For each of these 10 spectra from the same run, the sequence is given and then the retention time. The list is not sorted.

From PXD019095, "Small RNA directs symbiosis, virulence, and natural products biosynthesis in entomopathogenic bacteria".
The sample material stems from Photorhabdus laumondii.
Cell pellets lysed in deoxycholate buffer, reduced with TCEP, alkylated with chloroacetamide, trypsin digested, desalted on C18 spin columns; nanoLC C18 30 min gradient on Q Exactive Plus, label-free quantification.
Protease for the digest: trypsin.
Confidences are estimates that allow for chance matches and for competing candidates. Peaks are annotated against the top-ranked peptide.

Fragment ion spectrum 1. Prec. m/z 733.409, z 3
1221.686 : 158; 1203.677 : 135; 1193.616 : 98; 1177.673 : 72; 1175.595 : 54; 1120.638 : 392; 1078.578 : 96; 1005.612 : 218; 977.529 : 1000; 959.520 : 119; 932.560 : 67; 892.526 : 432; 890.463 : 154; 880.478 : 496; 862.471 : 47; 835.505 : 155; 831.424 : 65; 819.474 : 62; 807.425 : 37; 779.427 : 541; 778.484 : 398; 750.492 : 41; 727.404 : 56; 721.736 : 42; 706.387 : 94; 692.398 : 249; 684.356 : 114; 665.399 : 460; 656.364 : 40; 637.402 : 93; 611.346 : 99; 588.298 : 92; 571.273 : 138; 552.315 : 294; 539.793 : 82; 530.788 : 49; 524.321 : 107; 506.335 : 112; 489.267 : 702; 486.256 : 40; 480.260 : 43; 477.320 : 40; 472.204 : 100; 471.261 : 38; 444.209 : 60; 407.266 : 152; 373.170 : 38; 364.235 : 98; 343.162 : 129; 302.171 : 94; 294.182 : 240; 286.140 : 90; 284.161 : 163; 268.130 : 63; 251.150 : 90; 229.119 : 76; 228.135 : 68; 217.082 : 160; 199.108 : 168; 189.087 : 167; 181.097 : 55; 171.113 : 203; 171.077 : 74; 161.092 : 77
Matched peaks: 294.182 [y2]; 407.266 [y3]; 506.335 [y4]; 692.398 [y6]; 779.427 [y7]; 880.478 [y8]; 977.529 [y9]; 489.267 [y9²⁺]; 1078.578 [y10]; 539.793 [y10²⁺]; 1193.616 [y11]; 189.087 [b2]; 302.171 [b3]; 552.315 [b5]; 665.399 [b6]; 778.484 [b7]; 835.505 [b8]; 892.526 [b9]; 1005.612 [b10]; 1120.638 [b11]; 1221.686 [b12]; 611.346 [b12²⁺]; 862.471 [y8-H2O]; 959.520 [y9-H2O]; 480.260 [y9-H2O²⁺]; 530.788 [y10-H2O²⁺]; 1175.595 [y11-H2O]; 588.298 [y11-H2O²⁺]; 171.077 [b2-H2O]; 284.161 [b3-H2O]; 1203.677 [b12-H2O]; 161.092 [a2]; 524.321 [a5]; 637.402 [a6]; 750.492 [a7]; 727.404 [precursor-H2O³⁺]; 171.113 [int(LG)]; 181.097 [int(TP-H2O)]; 199.108 [int(TP)]; 217.082 [int(DT)]; 228.135 [int(LGG)]; 229.119 [int(LD)]; 251.150 [int(LH)]; 286.140 [int(GLD)]; 343.162 [int(GGLD)]; 364.235 [int(LLH)]; 373.170 [int(SGEV)]; 472.204 [int(PTSGE)]; 477.320 [int(LLHL)]; 571.273 [int(PTSGEV)]
Leading candidate: STLLHLLGGLDTPTSGEVLFK (very strong, 99%)
Retention time: 70.2 min

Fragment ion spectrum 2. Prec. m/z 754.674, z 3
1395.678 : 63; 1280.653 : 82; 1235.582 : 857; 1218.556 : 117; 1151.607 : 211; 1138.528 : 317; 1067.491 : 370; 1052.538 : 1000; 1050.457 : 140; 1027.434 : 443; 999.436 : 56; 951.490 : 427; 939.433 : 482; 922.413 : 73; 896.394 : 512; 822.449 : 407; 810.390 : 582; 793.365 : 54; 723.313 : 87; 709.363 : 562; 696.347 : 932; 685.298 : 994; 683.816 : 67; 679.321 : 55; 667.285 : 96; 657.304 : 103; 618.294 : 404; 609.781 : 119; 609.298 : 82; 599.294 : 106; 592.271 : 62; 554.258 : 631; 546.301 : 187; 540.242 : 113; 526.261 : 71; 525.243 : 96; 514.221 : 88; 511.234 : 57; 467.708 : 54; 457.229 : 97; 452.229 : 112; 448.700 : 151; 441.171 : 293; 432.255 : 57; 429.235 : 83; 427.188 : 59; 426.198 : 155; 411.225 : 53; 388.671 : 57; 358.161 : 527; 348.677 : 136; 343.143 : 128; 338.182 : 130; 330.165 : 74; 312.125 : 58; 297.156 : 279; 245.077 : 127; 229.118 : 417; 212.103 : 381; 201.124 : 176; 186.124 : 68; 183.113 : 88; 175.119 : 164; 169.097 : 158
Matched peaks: 175.119 [y1]; 338.182 [y2]; 452.229 [y3]; 599.294 [y4]; 696.347 [y5]; 348.677 [y5²⁺]; 810.390 [y6]; 939.433 [y7]; 1067.491 [y8]; 1138.528 [y9]; 1235.582 [y10]; 618.294 [y10²⁺]; 683.816 [y11²⁺]; 441.171 [b4]; 554.258 [b5]; 685.298 [b6]; 896.394 [b8]; 448.700 [b8²⁺]; 1027.434 [b9]; 514.221 [b9²⁺]; 679.321 [y5-NH3]; 793.365 [y6-NH3]; 922.413 [y7-NH3]; 1050.457 [y8-NH3]; 525.243 [y8-H2O²⁺]; 1218.556 [y10-NH3]; 609.781 [y10-NH3²⁺]; 667.285 [b6-H2O]; 526.261 [a5]; 657.304 [a6]; 999.436 [a9]; 169.097 [int(PA)]; 212.103 [int(PN)]; 297.156 [int(PAQ)]; 343.143 [int(MPN)]; 426.198 [int(PAQE)]; 511.234 [int(HELM)]; 540.242 [int(PAQEN)]
Leading candidate: SSHELMPNMPAQENPFNYR (very strong, 99%)
Probably mixed in: LDEVTELYNSAVR (2+), giving 229.118 [b2]; 358.161 [b3]; 432.255 [y4]; 457.229 [b4]; 546.301 [y5]; 709.363 [y6]; 822.449 [y7]; 951.490 [y8]; 1052.538 [y9]; 1151.607 [y10]; 1280.653 [y11]; 1395.678 [y12]
Retention time: 45.9 min

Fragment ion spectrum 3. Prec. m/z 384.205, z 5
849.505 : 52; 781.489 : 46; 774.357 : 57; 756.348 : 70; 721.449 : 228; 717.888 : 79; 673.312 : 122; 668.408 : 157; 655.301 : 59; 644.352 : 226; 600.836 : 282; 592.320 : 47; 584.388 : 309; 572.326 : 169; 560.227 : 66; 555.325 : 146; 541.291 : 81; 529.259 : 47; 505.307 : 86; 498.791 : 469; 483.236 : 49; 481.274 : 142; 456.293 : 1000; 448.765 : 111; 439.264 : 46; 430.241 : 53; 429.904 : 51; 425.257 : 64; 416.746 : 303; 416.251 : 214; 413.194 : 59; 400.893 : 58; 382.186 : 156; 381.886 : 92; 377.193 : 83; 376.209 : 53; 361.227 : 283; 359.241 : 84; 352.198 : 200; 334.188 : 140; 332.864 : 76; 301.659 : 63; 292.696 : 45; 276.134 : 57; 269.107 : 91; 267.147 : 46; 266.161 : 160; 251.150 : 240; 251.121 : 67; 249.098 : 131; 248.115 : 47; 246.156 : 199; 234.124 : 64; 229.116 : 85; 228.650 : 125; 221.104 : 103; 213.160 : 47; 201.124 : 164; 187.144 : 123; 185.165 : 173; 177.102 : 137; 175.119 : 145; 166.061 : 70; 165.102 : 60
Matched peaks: 175.119 [y1]; 246.156 [y2]; 359.241 [y3]; 456.293 [y4]; 228.650 [y4²⁺]; 584.388 [y5]; 292.696 [y5²⁺]; 721.449 [y6]; 361.227 [y6²⁺]; 849.505 [y7]; 425.257 [y7²⁺]; 498.791 [y8²⁺]; 332.864 [y8³⁺]; 572.326 [y9²⁺]; 381.886 [y9³⁺]; 600.836 [y10²⁺]; 400.893 [y10³⁺]; 644.352 [y11²⁺]; 429.904 [y11³⁺]; 717.888 [y12²⁺]; 352.198 [b3]; 483.236 [b4]; 774.357 [b7]; 439.264 [y4-NH3]; 416.746 [y7-NH3²⁺]; 592.320 [y10-NH3²⁺]; 334.188 [b3-H2O]; 756.348 [b7-H2O]; 187.144 [a2]; 251.150 [int(LH)]; 266.161 [int(HK)]; 269.107 [int(HM)]; 276.134 [int(FQ)]; 382.186 [int(LHM)]; 413.194 [int(FQH)]; 529.259 [int(LHMF)]; 541.291 [int(FQHK)]; 430.241 [y11³⁺ 13C]
Leading candidate: TLHMFSGFFQHKPIAR (very strong, 99%)
Retention time: 41.6 min

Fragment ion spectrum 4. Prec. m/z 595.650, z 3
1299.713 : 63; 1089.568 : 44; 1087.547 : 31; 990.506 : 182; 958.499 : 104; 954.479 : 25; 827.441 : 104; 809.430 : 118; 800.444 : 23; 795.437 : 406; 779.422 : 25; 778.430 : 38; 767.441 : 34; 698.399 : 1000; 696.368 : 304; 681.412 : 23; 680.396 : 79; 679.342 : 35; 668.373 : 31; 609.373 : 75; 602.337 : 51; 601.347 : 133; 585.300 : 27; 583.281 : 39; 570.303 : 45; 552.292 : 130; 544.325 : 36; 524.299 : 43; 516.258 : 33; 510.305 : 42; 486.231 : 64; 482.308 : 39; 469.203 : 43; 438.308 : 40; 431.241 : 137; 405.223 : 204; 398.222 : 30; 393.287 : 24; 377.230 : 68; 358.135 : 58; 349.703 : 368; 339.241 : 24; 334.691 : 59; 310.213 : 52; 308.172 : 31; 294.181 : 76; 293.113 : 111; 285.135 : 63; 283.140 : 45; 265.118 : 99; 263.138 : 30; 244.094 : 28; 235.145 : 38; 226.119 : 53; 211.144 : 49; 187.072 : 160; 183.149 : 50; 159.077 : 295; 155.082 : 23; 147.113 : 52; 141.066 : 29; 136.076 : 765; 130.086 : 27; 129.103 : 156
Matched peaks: 147.113 [y1]; 294.181 [y2]; 431.241 [y3]; 544.325 [y4]; 601.347 [y5]; 698.399 [y6]; 349.703 [y6²⁺]; 827.441 [y7]; 990.506 [y8]; 1089.568 [y9]; 1299.713 [y11]; 187.072 [b2]; 244.094 [b3]; 358.135 [b4]; 486.231 [b5]; 583.281 [b6]; 696.368 [b7]; 795.437 [b8]; 398.222 [b8²⁺]; 958.499 [b9]; 1087.547 [b10]; 129.103 [y1-H2O]; 130.086 [y1-NH3]; 809.430 [y7-H2O]; 405.223 [y7-H2O²⁺]; 469.203 [b5-NH3]; 283.140 [b6-H2O²⁺]; 679.342 [b7-NH3]; 159.077 [a2]; 668.373 [a7]; 767.441 [a8]; 155.082 [int(PG)]; 183.149 [int(PI-CO)]; 211.144 [int(PI)]; 235.145 [int(VY-CO)]; 263.138 [int(VY)]; 265.118 [int(YE-CO)]; 285.135 [int(HF)]; 293.113 [int(YE)]; 308.172 [int(GLH)]; 310.213 [int(PIV)]; 339.241 [int(KPI)]; 438.308 [int(KPIV)]; 552.292 [int(PGLHF)]; 136.076 [immonium Y]
Leading candidate: DAGNKPIVYEPGLHFK (very strong, 99%)
Retention time: 34.3 min

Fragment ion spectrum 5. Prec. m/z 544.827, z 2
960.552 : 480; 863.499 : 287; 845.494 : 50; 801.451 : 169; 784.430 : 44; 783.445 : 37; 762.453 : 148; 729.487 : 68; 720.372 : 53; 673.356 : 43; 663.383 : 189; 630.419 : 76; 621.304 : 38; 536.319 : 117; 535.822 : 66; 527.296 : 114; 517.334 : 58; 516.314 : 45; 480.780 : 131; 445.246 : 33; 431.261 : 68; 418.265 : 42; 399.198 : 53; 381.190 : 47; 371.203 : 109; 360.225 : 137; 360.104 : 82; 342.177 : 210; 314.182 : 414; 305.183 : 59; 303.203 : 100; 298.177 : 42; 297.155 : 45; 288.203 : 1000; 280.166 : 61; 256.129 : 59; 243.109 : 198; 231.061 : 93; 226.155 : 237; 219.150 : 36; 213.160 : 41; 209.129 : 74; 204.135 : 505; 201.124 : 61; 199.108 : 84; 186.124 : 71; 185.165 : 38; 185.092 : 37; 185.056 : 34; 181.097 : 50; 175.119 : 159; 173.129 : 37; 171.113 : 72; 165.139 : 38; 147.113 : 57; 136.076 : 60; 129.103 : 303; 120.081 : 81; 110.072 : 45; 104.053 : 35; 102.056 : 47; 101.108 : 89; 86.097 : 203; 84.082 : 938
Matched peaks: 175.119 [y1]; 288.203 [y2]; 516.314 [y4]; 663.383 [y5]; 762.453 [y6]; 863.499 [y7]; 960.552 [y8]; 480.780 [y8²⁺]; 226.155 [b2]; 801.451 [b7]; 845.494 [y7-H2O]; 209.129 [b2-NH3]; 783.445 [b7-H2O]; 784.430 [b7-NH3]; 101.108 [a1]; 535.822 [precursor-H2O²⁺]; 536.319 [precursor-NH3²⁺]; 171.113 [int(PT-CO)]; 173.129 [int(TV-CO)]; 181.097 [int(PT-H2O)]; 199.108 [int(PT)]; 201.124 [int(TV)]; 280.166 [int(PTV-H2O)]; 298.177 [int(PTV)]; 360.225 [int(VFI)]; 445.246 [int(PTVF)]; 673.356 [int(PTVFID)]; 84.082 [immonium K-NH3]; 86.097 [immonium L/I]; 120.081 [immonium F]
Leading candidate: KPTVFIDLR (very strong, 99%)
Probably mixed in: DDEVIVLTGK (2+), giving 147.113 [y1]; 204.135 [y2]; 231.061 [b2]; 305.183 [y3]; 360.104 [b3]; 418.265 [y4]; 517.334 [y5]; 630.419 [y6]; 729.487 [y7]
Retention time: 35.8 min

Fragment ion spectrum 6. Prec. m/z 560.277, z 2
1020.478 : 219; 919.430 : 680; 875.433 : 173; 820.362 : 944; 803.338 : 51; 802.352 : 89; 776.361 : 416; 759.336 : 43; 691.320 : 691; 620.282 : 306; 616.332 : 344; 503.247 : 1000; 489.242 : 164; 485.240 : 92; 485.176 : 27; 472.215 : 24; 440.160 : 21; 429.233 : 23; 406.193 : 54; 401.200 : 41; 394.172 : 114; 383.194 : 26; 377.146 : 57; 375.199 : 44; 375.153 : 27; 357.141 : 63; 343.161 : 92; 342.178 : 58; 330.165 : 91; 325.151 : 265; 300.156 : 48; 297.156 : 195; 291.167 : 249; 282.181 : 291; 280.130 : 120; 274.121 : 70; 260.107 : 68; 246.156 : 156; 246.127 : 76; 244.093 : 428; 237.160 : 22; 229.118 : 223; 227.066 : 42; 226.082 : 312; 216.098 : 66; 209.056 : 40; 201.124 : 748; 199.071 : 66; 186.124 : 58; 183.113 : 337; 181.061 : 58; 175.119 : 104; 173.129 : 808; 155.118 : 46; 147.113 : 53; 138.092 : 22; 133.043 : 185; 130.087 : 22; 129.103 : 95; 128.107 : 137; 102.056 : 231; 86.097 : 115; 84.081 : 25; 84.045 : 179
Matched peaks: 175.119 [y1]; 246.156 [y2]; 375.199 [y3]; 489.242 [y4]; 620.282 [y5]; 691.320 [y6]; 820.362 [y7]; 919.430 [y8]; 1020.478 [y9]; 201.124 [b2]; 429.233 [b4]; 472.215 [y4-NH3]; 802.352 [y7-H2O]; 803.338 [y7-NH3]; 183.113 [b2-H2O]; 282.181 [b3-H2O]; 173.129 [a2]; 229.118 [int(VE)]; 300.156 [int(VEA)]; 330.165 [int(TVE)]; 401.200 [int(TVEA)]; 84.045 [immonium E-H2O]; 102.056 [immonium E]
Leading candidate: VTVEAMNEAR (very strong, 99%)
Probably mixed in: ENVC[+57.0215]LPDGSK (2+), giving 147.113 [y1]; 244.093 [b2]; 291.167 [y3]; 343.161 [b3]; 406.193 [y4]; 503.247 [y5]; 616.332 [y6]; 776.361 [y7]; 875.433 [y8]
Retention time: 20.5 min

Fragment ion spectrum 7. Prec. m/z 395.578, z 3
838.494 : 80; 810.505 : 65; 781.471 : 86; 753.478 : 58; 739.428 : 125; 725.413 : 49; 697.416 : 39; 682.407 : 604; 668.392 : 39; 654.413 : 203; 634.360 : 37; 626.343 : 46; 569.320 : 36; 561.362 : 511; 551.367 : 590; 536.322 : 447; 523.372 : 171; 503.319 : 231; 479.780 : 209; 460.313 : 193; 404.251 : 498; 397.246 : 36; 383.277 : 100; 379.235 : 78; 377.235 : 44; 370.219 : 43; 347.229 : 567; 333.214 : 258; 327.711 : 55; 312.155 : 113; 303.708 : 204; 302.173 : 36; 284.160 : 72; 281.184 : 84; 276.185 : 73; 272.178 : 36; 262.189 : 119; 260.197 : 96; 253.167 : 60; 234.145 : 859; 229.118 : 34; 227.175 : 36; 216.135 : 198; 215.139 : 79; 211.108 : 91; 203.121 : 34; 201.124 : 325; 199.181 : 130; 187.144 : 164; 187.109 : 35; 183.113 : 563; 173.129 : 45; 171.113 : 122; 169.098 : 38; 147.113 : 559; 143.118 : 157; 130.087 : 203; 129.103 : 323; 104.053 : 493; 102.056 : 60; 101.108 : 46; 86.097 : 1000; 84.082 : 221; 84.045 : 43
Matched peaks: 147.113 [y1]; 234.145 [y2]; 333.214 [y3]; 404.251 [y4]; 503.319 [y5]; 634.360 [y6]; 479.780 [y9²⁺]; 536.322 [y10²⁺]; 227.175 [b2]; 383.277 [b3]; 551.367 [b5]; 276.185 [b5²⁺]; 682.407 [b6]; 781.471 [b7]; 129.103 [y1-H2O]; 130.087 [y1-NH3]; 216.135 [y2-H2O]; 199.181 [a2]; 523.372 [a5]; 654.413 [a6]; 753.478 [a7]; 143.118 [int(VA-CO)]; 169.098 [int(PA)]; 171.113 [int(VA)]; 187.109 [int(VS)]; 569.320 [int(PAMVAV)]; 84.082 [immonium K-NH3]; 86.097 [immonium L/I]; 101.108 [immonium K]; 104.053 [immonium M]
Leading candidate: LLRPAMVAVSK (very strong, 99%)
Retention time: 27.4 min

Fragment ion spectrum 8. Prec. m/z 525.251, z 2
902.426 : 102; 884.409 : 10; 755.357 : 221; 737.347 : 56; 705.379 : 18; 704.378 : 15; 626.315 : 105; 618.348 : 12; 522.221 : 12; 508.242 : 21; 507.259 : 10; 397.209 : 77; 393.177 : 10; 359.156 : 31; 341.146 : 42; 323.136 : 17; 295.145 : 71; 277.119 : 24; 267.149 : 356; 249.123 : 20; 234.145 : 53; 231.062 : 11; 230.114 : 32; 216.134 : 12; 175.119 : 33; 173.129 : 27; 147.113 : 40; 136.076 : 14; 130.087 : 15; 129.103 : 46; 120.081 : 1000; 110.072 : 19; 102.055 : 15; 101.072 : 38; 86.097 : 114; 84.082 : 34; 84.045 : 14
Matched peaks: 147.113 [y1]; 234.145 [y2]; 397.209 [y3]; 626.315 [y5]; 755.357 [y6]; 902.426 [y7]; 295.145 [b2]; 129.103 [y1-H2O]; 130.087 [y1-NH3]; 216.134 [y2-H2O]; 507.259 [y4-H2O]; 508.242 [y4-NH3]; 737.347 [y6-H2O]; 884.409 [y7-H2O]; 267.149 [a2]; 230.114 [int(TQ)]; 249.123 [int(FE-CO)]; 277.119 [int(FE)]; 341.146 [int(ETQ-H2O)]; 359.156 [int(ETQ)]; 393.177 [int(TQY)]; 522.221 [int(ETQY)]; 84.045 [immonium E-H2O]; 84.082 [immonium K-NH3]; 101.072 [immonium Q]; 102.055 [immonium E]; 120.081 [immonium F]; 136.076 [immonium Y]
Leading candidate: FFETQYSK (very strong, 99%)
Retention time: 24.5 min

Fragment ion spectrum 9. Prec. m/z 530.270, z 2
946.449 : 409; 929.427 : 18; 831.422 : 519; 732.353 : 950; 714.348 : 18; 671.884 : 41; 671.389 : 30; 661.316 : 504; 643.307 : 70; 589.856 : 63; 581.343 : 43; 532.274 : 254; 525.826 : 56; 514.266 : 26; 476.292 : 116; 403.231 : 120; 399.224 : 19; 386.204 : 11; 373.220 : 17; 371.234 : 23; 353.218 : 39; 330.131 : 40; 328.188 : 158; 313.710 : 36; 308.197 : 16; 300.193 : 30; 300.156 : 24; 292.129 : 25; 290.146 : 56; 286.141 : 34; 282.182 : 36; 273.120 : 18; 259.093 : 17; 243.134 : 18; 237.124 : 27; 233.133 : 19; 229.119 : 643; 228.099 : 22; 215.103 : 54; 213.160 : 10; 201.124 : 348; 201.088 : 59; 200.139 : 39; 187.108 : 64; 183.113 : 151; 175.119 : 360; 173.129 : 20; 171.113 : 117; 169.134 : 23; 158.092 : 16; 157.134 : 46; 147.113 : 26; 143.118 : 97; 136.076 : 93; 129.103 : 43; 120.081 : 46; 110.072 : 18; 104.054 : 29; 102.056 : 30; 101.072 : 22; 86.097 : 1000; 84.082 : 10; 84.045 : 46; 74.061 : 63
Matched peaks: 175.119 [y1]; 290.146 [y2]; 403.231 [y3]; 532.274 [y4]; 661.316 [y5]; 732.353 [y6]; 831.422 [y7]; 946.449 [y8]; 229.119 [b2]; 328.188 [b3]; 399.224 [b4]; 158.092 [y1-NH3]; 273.120 [y2-NH3]; 386.204 [y3-NH3]; 514.266 [y4-H2O]; 643.307 [y5-H2O]; 714.348 [y6-H2O]; 929.427 [y8-NH3]; 201.124 [a2]; 300.193 [a3]; 371.234 [a4]; 143.118 [int(VA-CO)]; 171.113 [int(VA)]; 187.108 [int(DV-CO)]; 201.088 [int(AE)]; 215.103 [int(DV)]; 243.134 [int(EL)]; 259.093 [int(EE)]; 286.141 [int(DVA)]; 300.156 [int(VAE)]; 330.131 [int(AEE)]; 84.045 [immonium E-H2O]; 86.097 [immonium L/I]; 102.056 [immonium E]
Leading candidate: LDVAEELDR (very strong, 99%)
Retention time: 33.0 min

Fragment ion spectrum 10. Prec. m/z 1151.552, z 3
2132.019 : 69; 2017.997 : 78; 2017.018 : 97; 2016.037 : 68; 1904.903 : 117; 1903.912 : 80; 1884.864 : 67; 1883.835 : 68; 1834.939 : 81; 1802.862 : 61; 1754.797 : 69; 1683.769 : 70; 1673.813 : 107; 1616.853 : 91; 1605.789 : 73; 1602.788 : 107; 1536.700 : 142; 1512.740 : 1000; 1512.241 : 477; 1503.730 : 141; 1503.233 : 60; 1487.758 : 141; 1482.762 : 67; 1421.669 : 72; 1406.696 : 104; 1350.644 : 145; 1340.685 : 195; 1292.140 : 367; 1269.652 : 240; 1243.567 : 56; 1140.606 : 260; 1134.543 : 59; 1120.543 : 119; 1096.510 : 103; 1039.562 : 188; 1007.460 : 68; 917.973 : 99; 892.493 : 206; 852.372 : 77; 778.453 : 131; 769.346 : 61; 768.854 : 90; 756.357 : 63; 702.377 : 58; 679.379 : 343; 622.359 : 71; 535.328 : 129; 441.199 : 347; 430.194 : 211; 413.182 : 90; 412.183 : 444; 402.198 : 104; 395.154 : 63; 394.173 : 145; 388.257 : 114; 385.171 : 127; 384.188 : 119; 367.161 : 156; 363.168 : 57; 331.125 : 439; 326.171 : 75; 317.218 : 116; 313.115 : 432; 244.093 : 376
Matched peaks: 317.218 [y3]; 388.257 [y4]; 535.328 [y5]; 622.359 [y6]; 679.379 [y7]; 778.453 [y8]; 892.493 [y9]; 1039.562 [y10]; 1140.606 [y11]; 1269.652 [y12]; 1340.685 [y13]; 1487.758 [y14]; 1602.788 [y15]; 1673.813 [y16]; 1802.862 [y17]; 1903.912 [y18]; 2017.018 [y19]; 1134.543 [y21²⁺]; 1292.140 [y24²⁺]; 1512.241 [y28²⁺]; 244.093 [b2]; 331.125 [b3]; 430.194 [b4]; 1503.233 [y28-H2O²⁺]; 1503.730 [y28-NH3²⁺]; 313.115 [b3-H2O]; 412.183 [b4-H2O]; 852.372 [b8-H2O]; 402.198 [a4]; 326.171 [int(PDL)]; 363.168 [int(TFN)]; 441.199 [int(PDLD)]; 413.182 [b4-H2O 13C]; 1512.740 [y28²⁺ 13C]; 1904.903 [y18 13C]; 2017.997 [y19 13C]
Leading candidate: QDSVPDLDPAFHNLTEADFAETFNVGSFAIGK (very strong, 99%)
Retention time: 74.3 min